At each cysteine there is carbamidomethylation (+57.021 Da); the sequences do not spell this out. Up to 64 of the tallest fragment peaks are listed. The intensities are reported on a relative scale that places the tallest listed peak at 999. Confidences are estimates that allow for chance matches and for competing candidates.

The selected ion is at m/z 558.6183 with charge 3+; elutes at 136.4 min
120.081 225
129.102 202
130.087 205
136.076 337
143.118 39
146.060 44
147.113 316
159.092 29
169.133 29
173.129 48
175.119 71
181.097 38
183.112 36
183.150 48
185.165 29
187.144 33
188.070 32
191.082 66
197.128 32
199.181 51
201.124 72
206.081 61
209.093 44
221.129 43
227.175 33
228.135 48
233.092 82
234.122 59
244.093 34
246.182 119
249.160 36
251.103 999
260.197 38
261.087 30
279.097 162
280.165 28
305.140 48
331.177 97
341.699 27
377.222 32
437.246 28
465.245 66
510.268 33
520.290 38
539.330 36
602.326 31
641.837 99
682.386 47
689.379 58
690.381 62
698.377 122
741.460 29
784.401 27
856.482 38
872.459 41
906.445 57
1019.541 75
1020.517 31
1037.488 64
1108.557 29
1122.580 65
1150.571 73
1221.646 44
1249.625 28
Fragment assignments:
147.113 y1+
246.182 y2+
377.222 y3+
784.401 y6+
520.290 y8++
641.837 y10++
698.377 y11++
279.097 b2+
1150.571 b9+
129.102 y1-H2O+
130.087 y1-NH3+
689.379 y11-H2O++
261.087 b2-H2O+
251.103 a2+
228.135 int(LN)
244.093 int(NE)
120.081 imm F
136.076 imm Y
What it could be:
1. DYLNEVRPYFMVK (almost certain)
PTMs: none
Formula: C78H116N18O21S
Precursor error: +2.8 ppm
Matched intensity: 60%
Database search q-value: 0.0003
Source protein: Probable glutathione S-transferase 7 (gst-7, P91253)
Residues: 97-109

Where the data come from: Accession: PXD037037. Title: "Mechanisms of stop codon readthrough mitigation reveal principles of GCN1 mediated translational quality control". The study covers Caenorhabditis elegans and Homo sapiens. The proteins had been digested by trypsin. Spectra from Q Exactive HF, fragmentation method HCD.